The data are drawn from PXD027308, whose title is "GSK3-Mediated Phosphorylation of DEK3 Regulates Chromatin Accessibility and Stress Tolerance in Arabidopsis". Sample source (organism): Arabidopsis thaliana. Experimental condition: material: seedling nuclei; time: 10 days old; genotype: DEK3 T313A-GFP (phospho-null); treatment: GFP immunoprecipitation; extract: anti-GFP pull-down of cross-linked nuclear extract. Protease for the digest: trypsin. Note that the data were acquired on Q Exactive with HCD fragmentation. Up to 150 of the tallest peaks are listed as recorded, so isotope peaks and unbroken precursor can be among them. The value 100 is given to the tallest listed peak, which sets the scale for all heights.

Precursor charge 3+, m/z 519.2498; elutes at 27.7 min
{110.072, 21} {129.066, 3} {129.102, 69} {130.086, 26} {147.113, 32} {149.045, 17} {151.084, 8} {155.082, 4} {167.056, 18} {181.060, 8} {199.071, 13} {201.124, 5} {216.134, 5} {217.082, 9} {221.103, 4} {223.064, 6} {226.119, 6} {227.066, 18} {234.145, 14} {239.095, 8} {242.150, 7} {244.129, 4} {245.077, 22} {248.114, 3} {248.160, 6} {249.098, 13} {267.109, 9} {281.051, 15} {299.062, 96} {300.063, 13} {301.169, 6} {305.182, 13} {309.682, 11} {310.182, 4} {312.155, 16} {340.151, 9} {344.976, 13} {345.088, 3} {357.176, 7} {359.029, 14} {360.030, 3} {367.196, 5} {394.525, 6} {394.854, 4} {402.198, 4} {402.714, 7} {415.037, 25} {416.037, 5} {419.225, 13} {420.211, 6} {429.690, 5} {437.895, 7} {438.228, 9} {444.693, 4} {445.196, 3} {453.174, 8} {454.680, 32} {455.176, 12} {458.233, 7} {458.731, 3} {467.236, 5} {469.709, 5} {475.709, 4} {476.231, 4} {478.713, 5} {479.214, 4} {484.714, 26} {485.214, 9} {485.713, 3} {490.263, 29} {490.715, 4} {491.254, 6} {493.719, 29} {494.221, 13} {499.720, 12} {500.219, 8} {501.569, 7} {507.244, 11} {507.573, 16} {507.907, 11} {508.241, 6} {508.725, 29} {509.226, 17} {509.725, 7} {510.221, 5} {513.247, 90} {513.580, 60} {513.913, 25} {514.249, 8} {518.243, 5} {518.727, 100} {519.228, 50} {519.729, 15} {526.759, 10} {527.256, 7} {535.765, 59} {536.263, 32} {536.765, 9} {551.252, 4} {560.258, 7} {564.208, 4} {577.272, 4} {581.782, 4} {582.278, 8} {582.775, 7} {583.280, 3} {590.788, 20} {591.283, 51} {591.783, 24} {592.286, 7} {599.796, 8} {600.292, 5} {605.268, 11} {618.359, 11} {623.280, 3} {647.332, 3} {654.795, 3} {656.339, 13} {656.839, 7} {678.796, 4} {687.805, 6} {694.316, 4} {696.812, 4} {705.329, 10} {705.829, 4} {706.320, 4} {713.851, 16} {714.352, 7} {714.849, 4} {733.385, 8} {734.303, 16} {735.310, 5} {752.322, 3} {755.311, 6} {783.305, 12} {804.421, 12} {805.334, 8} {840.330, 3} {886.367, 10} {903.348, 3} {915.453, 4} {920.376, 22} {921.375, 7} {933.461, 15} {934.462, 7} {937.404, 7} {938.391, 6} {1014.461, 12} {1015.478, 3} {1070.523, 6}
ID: EDIQHEADKANGTK (prob. 99%)
Mods: none
Formula: C63H102N20O26
Theoretical neutral mass: 1554.7274 Da
Share of listed intensity explained: 50%
Cleavages seen: 13 of 13
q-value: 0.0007
Matched peaks: [(147.113, "y(1)"), (248.160, "y(2)"), (305.182, "y(3)"), (419.225, "y(4)"), (490.263, "y(5)"), (618.359, "y(6)"), (309.682, "y(6)++"), (733.385, "y(7)"), (367.196, "y(7)++"), (804.421, "y(8)"), (402.714, "y(8)++"), (933.461, "y(9)"), (467.236, "y(9)++"), (1070.523, "y(10)"), (535.765, "y(10)++"), (599.796, "y(11)++"), (656.339, "y(12)++"), (437.895, "y(12)+++"), (713.851, "y(13)++"), (245.077, "b(2)"), (623.280, "b(5)"), (752.322, "b(6)"), (938.391, "b(8)"), (654.795, "b(12)++"), (129.102, "y(1)-H2O"), (130.086, "y(1)-NH3"), (402.198, "y(4)-NH3"), (301.169, "y(6)-NH3++"), (915.453, "y(9)-H2O"), (458.233, "y(9)-H2O++"), (526.759, "y(10)-H2O++"), (590.788, "y(11)-H2O++"), (591.283, "y(11)-NH3++"), (647.332, "y(12)-H2O++"), (227.066, "b(2)-H2O"), (340.151, "b(3)-H2O"), (605.268, "b(5)-H2O"), (920.376, "b(8)-H2O"), (560.258, "b(10)-H2O++"), (696.812, "b(13)-NH3++"), (217.082, "a(2)"), (513.247, "p-H2O+++"), (216.134, "internal DK-CO"), (242.150, "internal IQ"), (244.129, "internal DK"), (249.098, "internal HE-H2O"), (267.109, "internal HE"), (357.176, "internal DIQ"), (453.174, "internal HEAD"), (110.072, "imm. H"), (310.182, "y(6)++ 13C"), (438.228, "y(12)+++ 13C"), (458.731, "y(9)-H2O++ 13C"), (513.580, "p-H2O+++ 13C"), (513.913, "p-H2O+++ 13C2"), (514.249, "p-H2O+++ 13C3"), (527.256, "y(10)-H2O++ 13C"), (536.263, "y(10)++ 13C"), (536.765, "y(10)++ 13C2"), (591.783, "y(11)-NH3++ 13C"), (592.286, "y(11)-NH3++ 13C2"), (656.839, "y(12)++ 13C"), (714.352, "y(13)++ 13C"), (714.849, "y(13)++ 13C2"), (921.375, "b(8)-H2O 13C"), (934.462, "y(9) 13C")]